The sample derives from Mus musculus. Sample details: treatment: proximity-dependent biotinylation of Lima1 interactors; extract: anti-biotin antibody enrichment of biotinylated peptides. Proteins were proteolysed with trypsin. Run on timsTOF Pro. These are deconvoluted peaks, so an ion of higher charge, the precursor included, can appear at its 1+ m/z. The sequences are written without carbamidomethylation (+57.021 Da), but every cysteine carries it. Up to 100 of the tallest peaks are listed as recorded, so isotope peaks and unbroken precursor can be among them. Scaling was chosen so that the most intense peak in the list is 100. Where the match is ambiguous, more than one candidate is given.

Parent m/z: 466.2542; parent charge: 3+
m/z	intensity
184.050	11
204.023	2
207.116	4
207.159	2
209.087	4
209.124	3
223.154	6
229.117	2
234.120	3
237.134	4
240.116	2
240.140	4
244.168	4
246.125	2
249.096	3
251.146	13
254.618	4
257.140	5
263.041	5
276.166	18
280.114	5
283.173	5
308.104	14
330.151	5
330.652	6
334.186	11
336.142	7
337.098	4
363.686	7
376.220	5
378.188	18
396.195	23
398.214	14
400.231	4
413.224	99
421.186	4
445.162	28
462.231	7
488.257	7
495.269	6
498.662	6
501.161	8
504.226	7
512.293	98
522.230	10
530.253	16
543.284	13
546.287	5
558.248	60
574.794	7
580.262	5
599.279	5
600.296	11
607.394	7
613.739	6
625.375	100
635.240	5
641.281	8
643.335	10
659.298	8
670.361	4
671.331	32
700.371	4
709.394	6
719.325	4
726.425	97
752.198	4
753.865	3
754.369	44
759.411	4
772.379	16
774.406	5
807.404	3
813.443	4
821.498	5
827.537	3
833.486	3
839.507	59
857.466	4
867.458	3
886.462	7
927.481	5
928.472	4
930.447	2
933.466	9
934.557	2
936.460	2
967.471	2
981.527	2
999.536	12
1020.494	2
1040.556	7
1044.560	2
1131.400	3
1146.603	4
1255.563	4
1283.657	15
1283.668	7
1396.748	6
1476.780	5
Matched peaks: y2 +TR (276.166); y3 +H (413.224); y3(2+) (207.116); y4 +V (512.293); y5 +L (625.375); y6 +T (726.425); y7 +I (839.507); y8 +C (999.536); y9 +F (1146.603); y10 +H (1283.668); b2 +IH (251.146); b3 +F (398.214); b4 +C (558.248); b5 +I (671.331); b6 +T (772.379); y3-17 (396.195); y4-17 (495.269); y6-17 (709.394); y7-18 (821.498); y8-18 (981.527); b6-18 (754.369); b7-18 (867.458); a2 (223.154); a4 (530.253); a5 (643.335); precursor (1396.748); int. VH (237.134); int. FC (308.104); int. FCI (421.186); int. HFC (445.162)
Call: IHFCITLVHTR
Probability correct: 99%
Modifications: only the fixed ones; Calculated monoisotopic mass: 1395.7445 Da; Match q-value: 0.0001; Taxon: Mus musculus